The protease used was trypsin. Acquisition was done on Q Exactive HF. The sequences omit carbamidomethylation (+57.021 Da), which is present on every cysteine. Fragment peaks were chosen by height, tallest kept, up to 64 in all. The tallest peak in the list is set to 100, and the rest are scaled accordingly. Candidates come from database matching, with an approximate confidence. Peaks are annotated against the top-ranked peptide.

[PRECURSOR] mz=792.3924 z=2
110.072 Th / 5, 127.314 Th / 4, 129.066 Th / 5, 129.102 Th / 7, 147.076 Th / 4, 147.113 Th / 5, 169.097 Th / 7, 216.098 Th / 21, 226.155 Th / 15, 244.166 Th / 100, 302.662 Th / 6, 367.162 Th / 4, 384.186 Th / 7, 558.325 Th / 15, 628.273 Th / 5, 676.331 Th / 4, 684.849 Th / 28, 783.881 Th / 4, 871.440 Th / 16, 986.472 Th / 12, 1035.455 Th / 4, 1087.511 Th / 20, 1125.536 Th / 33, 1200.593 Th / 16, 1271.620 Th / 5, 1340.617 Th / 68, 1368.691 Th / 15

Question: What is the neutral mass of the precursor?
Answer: 1582.770 Da, which is the difference m/z − 1.00728 multiplied by 2.

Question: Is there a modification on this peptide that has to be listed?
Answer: None to report.

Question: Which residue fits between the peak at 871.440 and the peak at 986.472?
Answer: Here the gap is 115.032, a match for aspartate (D) with its residue mass of 115.027.

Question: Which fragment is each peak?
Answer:
y1: 147.113
y2: 244.166
y7: 871.440
y8: 986.472
y9: 1087.511
y10: 1200.593
y11: 1271.620
y12: 1368.691
y12++: 684.849
b2: 216.098
b4: 384.186
b12: 1340.617
y1-H2O: 129.102
y2-H2O: 226.155
y12-NH3++: 676.331
b4-NH3: 367.162
precursor-NH3++: 783.881
internal-PA: 169.097

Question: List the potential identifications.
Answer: TNPALTDQNNRDPK (0.99)

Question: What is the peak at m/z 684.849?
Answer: Peak at m/z 684.849, assigned y12++: the last 12 residues (PALTDQNNRDPK), charge 2+.

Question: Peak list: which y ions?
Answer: y1, y2, y7, y8, y9, y10, y11 and y12.